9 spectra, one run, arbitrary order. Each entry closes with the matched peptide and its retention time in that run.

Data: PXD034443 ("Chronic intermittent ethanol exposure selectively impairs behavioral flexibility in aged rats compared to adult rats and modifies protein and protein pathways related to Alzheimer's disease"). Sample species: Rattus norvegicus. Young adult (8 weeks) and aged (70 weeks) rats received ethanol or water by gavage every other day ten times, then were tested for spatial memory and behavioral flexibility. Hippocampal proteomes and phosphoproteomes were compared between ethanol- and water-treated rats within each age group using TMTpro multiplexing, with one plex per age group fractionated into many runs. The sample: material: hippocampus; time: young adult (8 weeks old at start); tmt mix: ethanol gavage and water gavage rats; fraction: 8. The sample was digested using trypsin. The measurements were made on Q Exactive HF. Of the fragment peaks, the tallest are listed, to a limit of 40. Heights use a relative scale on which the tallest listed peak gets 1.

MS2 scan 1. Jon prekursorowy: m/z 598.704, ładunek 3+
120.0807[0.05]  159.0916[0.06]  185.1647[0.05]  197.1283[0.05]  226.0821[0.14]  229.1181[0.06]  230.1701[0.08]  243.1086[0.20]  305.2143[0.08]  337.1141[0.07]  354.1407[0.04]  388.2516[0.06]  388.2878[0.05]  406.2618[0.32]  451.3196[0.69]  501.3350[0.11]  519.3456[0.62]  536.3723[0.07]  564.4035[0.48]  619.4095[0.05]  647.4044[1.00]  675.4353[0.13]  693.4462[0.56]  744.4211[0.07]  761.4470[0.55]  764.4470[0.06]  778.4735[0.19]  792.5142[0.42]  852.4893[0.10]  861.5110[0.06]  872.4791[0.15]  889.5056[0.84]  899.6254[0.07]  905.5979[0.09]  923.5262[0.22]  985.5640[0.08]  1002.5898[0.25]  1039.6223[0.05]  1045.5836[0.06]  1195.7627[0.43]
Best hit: (tmtpro)-TLQNQLVELK(tmtpro) (prob. 99%)
Identified fragments:
* 229.12 = internal VE
* 243.11 = internal QN
* 305.21 = tag ion
* 388.25 = y4-NH3++
* 406.26 = b1
* 451.32 = y1
* 501.34 = b2-H2O
* 519.35 = b2
* 564.40 = y2
* 619.41 = a3
* 647.40 = b3
* 675.44 = y3-H2O
* 693.45 = y3
* 744.42 = b4-NH3
* 761.45 = b4
* 792.51 = y4
* 861.51 = a5
* 872.48 = b5-NH3
* 889.51 = b5
* 905.60 = y5
* 985.56 = b6-NH3
* 1002.59 = b6
tR = 83.8 min

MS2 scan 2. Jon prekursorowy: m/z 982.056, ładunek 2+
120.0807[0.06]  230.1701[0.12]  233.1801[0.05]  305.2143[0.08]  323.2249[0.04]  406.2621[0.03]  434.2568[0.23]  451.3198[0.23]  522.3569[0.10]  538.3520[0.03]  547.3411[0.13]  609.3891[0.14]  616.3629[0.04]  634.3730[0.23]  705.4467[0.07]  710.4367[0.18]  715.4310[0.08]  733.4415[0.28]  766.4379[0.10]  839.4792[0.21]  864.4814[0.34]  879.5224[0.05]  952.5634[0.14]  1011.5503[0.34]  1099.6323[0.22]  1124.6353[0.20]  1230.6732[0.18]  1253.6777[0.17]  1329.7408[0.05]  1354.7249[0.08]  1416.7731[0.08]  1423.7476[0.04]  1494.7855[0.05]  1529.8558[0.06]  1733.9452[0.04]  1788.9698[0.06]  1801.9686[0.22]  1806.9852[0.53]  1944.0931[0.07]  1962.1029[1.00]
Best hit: (tmtpro)-ELSVMFIETSAK(tmtpro) (prob. 99%)
Identified fragments:
* 120.08 = imm F
* 305.21 = tag ion
* 406.26 = a1
* 434.26 = b1
* 451.32 = y1
* 522.36 = y2
* 547.34 = b2
* 609.39 = y3
* 616.36 = b3-H2O
* 634.37 = b3
* 705.45 = a4
* 710.44 = y4
* 715.43 = b4-H2O
* 733.44 = b4
* 839.48 = y5
* 864.48 = b5
* 952.56 = y6
* 1011.55 = b6
* 1099.63 = y7
* 1124.64 = b7
* 1230.67 = y8
* 1253.68 = b8
* 1329.74 = y9
* 1354.72 = b9
* 1416.77 = y10
* 1423.75 = b10-H2O
* 1494.79 = b11-H2O
* 1529.86 = y11
tR = 96.9 min

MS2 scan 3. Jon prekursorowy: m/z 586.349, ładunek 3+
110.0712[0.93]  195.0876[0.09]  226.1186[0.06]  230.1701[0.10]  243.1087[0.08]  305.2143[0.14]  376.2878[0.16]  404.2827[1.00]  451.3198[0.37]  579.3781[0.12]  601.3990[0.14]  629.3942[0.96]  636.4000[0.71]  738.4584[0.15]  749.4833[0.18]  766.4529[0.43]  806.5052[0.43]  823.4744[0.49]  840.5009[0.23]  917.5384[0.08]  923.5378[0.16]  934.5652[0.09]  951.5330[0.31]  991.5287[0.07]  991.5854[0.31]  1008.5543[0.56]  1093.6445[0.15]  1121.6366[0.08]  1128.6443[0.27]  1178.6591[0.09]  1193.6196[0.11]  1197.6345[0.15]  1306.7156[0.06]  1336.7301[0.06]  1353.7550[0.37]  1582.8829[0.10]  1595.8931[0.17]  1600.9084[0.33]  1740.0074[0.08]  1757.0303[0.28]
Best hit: (tmtpro)-VPQHGQGLGQK(tmtpro) (prob. 99%)
Identified fragments:
* 110.07 = imm H
* 195.09 = internal HG
* 226.12 = internal PQ
* 243.11 = internal GQG
* 305.21 = tag ion
* 376.29 = a1
* 404.28 = b1
* 451.32 = y1
* 579.38 = y2
* 601.40 = a3
* 629.39 = b3
* 636.40 = y3
* 738.46 = a4
* 749.48 = y4
* 766.45 = b4
* 806.51 = y5
* 823.47 = b5
* 917.54 = y6-NH3
* 923.54 = a6
* 934.57 = y6
* 951.53 = b6
* 991.53 = b7-NH3
* 991.59 = y7
* 1008.55 = b7
* 1093.64 = a8
* 1121.64 = b8
* 1128.64 = y8
* 1178.66 = b9
* 1306.72 = b10
* 1336.73 = y10-NH3
* 1353.76 = y10
* 1757.03 = prec
tR = 39.4 min

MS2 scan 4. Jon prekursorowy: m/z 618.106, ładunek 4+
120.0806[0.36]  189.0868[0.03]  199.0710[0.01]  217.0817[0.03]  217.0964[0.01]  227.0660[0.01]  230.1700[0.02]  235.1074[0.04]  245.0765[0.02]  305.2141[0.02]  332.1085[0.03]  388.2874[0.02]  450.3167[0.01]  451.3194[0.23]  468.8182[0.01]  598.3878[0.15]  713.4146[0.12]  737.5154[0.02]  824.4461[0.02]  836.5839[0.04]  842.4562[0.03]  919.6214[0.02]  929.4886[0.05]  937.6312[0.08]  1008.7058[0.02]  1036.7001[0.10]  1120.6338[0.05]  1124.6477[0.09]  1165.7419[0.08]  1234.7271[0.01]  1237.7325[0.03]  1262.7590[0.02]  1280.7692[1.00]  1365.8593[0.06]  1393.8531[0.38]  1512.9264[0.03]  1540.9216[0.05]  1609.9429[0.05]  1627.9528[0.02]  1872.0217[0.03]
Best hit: (tmtpro)-K(tmtpro)VTVEDLFSEDFK(tmtpro) (prob. 99%)
Identified fragments:
* 120.08 = imm F
* 189.09 = internal SE-CO
* 199.07 = internal SE-H2O
* 217.08 = internal SE
* 217.10 = internal FS-H2O
* 227.07 = internal ED-H2O
* 235.11 = internal FS
* 245.08 = internal ED
* 305.21 = tag ion
* 332.11 = internal SED
* 451.32 = y1
* 598.39 = y2
* 713.41 = y3
* 737.52 = b1
* 824.45 = y4-H2O
* 836.58 = b2
* 842.46 = y4
* 919.62 = b3-H2O
* 929.49 = y5
* 937.63 = b3
* 1008.71 = a4
* 1036.70 = b4
* 1165.74 = b5
* 1262.76 = b6-H2O
* 1280.77 = b6
* 1365.86 = a7
* 1393.85 = b7
* 1512.93 = a8
* 1540.92 = b8
* 1609.94 = b9-H2O
* 1627.95 = b9
* 1872.02 = b11
tR = 94.6 min

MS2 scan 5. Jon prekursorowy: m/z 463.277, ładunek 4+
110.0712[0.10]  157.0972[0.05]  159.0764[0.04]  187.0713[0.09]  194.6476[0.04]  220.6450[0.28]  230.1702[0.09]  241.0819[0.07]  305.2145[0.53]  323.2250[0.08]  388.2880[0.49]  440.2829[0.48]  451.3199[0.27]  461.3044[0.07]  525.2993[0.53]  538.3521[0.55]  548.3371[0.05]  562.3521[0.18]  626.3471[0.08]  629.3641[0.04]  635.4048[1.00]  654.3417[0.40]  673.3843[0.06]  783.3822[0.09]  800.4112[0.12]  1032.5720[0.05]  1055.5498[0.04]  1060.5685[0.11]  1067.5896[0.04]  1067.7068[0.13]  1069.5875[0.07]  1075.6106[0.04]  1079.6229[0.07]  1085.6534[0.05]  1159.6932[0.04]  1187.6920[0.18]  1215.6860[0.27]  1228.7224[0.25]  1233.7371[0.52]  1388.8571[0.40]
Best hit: (tmtpro)-YGEEK(tmtpro)PSK(tmtpro) (prob. 99%)
Identified fragments:
* 159.08 = internal GE-CO
* 187.07 = internal GE
* 305.21 = tag ion
* 440.28 = a1
* 451.32 = y1
* 525.30 = b2
* 538.35 = y2
* 562.35 = internal EK(tmtpro)
* 626.35 = a3
* 635.40 = y3
* 654.34 = b3
* 783.38 = b4
* 1067.71 = y4
* 1187.69 = a5
* 1215.69 = b5
tR = 34.4 min

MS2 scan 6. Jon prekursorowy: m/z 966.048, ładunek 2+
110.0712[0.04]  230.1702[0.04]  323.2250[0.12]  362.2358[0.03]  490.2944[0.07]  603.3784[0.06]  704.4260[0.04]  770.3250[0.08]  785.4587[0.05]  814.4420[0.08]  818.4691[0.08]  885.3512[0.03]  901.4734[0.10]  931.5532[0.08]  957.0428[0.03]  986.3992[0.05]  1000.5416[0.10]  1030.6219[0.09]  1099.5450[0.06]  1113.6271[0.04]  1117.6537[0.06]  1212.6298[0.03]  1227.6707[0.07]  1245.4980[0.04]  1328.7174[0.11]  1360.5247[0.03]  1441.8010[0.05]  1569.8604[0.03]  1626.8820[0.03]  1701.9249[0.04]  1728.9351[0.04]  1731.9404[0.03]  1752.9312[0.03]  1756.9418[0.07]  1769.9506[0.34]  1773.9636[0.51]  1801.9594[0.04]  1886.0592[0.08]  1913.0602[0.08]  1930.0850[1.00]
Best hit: (tmtpro)-GQLTNIVSPTAATTPR (prob. 99%)
Identified fragments:
* 362.24 = b1
* 490.29 = b2
* 603.38 = b3
* 704.43 = b4
* 814.44 = y8
* 818.47 = b5
* 901.47 = y9
* 931.55 = b6
* 957.04 = prec-H2O++
* 1000.54 = y10
* 1030.62 = b7
* 1113.63 = y11
* 1117.65 = b8
* 1227.67 = y12
* 1328.72 = y13
* 1441.80 = y14
* 1569.86 = y15
tR = 72.2 min

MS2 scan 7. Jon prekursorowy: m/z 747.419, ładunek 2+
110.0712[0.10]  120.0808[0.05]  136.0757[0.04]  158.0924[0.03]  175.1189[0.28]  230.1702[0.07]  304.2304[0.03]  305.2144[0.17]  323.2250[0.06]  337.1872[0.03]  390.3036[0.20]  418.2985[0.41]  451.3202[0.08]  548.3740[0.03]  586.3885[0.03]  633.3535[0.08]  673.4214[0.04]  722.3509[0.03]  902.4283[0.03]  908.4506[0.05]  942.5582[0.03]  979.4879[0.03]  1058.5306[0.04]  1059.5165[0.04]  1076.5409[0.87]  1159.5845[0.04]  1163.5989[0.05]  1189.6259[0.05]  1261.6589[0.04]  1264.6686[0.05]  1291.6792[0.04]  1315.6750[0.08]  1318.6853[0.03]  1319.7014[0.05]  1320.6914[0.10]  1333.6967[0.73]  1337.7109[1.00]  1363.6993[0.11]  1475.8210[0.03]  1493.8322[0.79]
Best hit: (tmtpro)-LPASVSTIMDR (prob. 99%)
Identified fragments:
* 158.09 = y1-NH3
* 175.12 = y1
* 305.21 = tag ion
* 390.30 = a1
* 418.30 = b1
* 586.39 = b3
* 673.42 = b4
* 722.35 = y6
* 908.45 = y8
* 942.56 = b7-H2O
* 979.49 = y9
* 1058.53 = y10-H2O
* 1059.52 = y10-NH3
* 1076.54 = y10
* 1493.83 = prec
tR = 84.5 min

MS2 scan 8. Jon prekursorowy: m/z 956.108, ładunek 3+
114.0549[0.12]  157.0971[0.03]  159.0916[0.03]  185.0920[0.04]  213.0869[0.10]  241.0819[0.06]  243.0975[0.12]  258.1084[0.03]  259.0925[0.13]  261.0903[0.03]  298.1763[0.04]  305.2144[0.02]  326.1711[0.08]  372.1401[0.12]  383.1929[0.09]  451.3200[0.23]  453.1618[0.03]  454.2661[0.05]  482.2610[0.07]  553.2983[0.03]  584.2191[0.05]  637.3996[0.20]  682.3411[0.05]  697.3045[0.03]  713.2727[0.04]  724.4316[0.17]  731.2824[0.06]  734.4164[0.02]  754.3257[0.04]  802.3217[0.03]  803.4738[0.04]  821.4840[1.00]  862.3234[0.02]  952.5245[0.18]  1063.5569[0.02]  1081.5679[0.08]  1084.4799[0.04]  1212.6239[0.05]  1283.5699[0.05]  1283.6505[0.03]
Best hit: (ac)-AEEPDLGVAEGSEEQAMEMPSWK(tmtpro) (prob. 99%)
Identified fragments:
* 114.05 = b1
* 157.10 = internal GV
* 159.09 = imm W
* 185.09 = internal PS
* 213.09 = internal PD
* 241.08 = internal EE-H2O
* 243.10 = b2
* 258.11 = internal EQ
* 259.09 = internal EE
* 261.09 = internal ME
* 305.21 = tag ion
* 326.17 = internal PDL
* 372.14 = b3
* 383.19 = internal PDLG
* 451.32 = y1
* 482.26 = internal PDLGV
* 553.30 = internal PDLGVA
* 584.22 = b5
* 637.40 = y2
* 697.30 = b6
* 724.43 = y3
* 754.33 = b7
* 803.47 = y4-H2O
* 821.48 = y4
* 952.52 = y5
* 1063.56 = y6-H2O
* 1081.57 = y6
* 1283.65 = y8
tR = 103.5 min

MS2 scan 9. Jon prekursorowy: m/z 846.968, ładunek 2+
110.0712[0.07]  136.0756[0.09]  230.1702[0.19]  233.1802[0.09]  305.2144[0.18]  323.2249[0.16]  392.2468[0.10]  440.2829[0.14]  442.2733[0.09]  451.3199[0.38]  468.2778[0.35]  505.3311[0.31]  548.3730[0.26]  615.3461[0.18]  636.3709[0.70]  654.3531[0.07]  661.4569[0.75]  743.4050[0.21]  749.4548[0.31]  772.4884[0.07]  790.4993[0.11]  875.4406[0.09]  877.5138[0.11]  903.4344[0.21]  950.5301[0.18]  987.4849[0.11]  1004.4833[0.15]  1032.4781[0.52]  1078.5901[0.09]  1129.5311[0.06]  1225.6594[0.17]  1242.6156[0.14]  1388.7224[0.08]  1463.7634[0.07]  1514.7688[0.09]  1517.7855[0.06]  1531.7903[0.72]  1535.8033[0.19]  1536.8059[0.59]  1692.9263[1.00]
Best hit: (tmtpro)-YFQC(cam)EPLK(tmtpro) (prob. 99%)
Identified fragments:
* 136.08 = imm Y
* 305.21 = tag ion
* 440.28 = a1
* 451.32 = y1
* 468.28 = b1
* 615.35 = b2
* 661.46 = y3
* 743.41 = b3
* 772.49 = y4-H2O
* 790.50 = y4
* 875.44 = a4
* 903.43 = b4
* 950.53 = y5
* 1004.48 = a5
* 1032.48 = b5
* 1078.59 = y6
* 1129.53 = b6
* 1225.66 = y7
* 1242.62 = b7
* 1692.93 = prec
tR = 74.1 min